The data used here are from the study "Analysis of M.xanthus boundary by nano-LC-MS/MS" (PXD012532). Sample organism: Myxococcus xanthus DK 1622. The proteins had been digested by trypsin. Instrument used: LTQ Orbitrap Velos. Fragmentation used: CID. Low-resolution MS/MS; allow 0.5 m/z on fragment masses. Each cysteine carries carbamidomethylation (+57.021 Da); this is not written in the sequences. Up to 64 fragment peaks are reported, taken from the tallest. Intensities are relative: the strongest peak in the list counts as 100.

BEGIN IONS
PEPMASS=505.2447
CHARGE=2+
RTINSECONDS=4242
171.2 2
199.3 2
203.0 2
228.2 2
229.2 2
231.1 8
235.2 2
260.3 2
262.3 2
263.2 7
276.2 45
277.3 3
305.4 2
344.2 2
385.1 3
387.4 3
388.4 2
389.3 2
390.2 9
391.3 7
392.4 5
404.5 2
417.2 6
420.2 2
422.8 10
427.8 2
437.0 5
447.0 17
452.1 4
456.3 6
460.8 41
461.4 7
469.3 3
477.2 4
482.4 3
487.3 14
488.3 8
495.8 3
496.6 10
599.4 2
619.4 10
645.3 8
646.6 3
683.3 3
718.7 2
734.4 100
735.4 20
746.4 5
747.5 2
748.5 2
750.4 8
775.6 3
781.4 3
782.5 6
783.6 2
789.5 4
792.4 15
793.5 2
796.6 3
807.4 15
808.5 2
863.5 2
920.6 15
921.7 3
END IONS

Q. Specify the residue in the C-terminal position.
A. A (alanine).

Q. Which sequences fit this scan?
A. FKPMDMGLA [confident, 98%]

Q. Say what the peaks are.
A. y3 = 260.3, y7 = 734.4, b2 = 276.2, b5 = 619.4, b6 = 750.4, b7 = 807.4, b8 = 920.6, b8++ = 460.8, y8-H2O++ = 422.8, b4-NH3 = 487.3, b7-H2O = 789.5, precursor-H2O++ = 496.6, y7 isotope = 735.4, b7 isotope = 808.5, b8 isotope = 921.7

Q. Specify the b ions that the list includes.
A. b2, b5, b6, b7 and b8.

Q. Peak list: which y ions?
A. y3 and y7.

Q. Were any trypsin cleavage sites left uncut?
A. No, none.

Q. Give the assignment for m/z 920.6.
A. Ion: b8. m/z: 920.6. Corresponds to the first 8 residues (FKPMDMGL), charge 1+.